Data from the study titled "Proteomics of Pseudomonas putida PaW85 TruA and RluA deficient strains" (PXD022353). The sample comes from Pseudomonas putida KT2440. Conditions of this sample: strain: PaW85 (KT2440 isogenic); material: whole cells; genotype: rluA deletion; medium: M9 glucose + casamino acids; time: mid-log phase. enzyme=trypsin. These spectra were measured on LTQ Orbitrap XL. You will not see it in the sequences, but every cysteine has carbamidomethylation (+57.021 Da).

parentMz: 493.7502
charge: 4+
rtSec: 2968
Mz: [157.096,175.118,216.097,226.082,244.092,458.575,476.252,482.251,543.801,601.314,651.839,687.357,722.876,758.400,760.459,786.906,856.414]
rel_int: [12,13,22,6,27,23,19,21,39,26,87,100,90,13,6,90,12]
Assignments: y1 +R (175.118); y8(2+) (543.801); y9(2+) +D (601.314); y10(2+) +T (651.839); y11(2+) +A (687.357); y11(3+) (458.575); y12(2+) +A (722.876); y12(3+) (482.251); y13(2+) +A (758.400); y14(2+) +G (786.906); b2 +GV (157.096); internal NE-CO (216.097); internal NE-H2O (226.082); internal NE (244.092)
Possible identities:
1. GVNEGAAATDEEKQQIRR | 99%
Modifications: none
Molecular formula: C79H134N28O31
Theoretical neutral mass: 1970.9770 Da
Intensity explained: 94%
Bond coverage: 9 of 17
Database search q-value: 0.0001
Protein: Periplasmic chaperone PpiD (PP_2304, Q88KI6)
Location: 579-596